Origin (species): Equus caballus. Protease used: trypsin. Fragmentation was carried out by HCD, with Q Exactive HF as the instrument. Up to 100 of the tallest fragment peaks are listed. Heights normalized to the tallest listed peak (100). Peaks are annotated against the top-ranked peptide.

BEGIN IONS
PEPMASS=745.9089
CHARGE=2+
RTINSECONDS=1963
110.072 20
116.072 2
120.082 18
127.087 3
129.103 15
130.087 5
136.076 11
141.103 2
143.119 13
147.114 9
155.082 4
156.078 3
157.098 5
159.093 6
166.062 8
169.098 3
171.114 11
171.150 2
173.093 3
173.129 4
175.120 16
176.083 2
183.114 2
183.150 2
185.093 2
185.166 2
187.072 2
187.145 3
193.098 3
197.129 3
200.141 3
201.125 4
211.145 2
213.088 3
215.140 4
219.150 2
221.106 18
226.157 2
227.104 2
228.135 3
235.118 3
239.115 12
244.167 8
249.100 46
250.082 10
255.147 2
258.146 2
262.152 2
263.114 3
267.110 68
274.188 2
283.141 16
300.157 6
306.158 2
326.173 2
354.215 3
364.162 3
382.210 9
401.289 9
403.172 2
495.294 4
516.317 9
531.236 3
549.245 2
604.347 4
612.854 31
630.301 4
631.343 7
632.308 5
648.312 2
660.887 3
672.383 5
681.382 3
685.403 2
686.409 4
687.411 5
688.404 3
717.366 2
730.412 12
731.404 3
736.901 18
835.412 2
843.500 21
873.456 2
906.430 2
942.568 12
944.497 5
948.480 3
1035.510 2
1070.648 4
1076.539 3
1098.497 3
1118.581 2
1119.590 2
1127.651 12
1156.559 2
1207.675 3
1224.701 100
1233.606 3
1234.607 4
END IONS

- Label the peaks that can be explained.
  175.120: y1
401.289: y3
516.317: y4
631.343: y5
730.412: y6
843.500: y7
942.568: y8
1127.651: y10
1224.701: y11
612.854: y11^2+
681.382: y12^2+
267.110: b2
364.162: b3
549.245: b5
648.312: b6
1207.675: y11-NH3
604.347: y11-NH3^2+
672.383: y12-H2O^2+
249.100: b2-H2O
403.172: b4-H2O
531.236: b5-H2O
630.301: b6-H2O
239.115: a2
736.901: prec-H2O^2+
127.087: int(PG-CO)
155.082: int(PG)
200.141: int(QV-CO)
228.135: int(QV)
235.118: int(HP)
283.141: int(PGQ)
382.210: int(PGQV)
495.294: int(PGQVL)
110.072: imm(H)

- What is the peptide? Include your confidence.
  1. EHPGQVLVDDILR, very high, 99%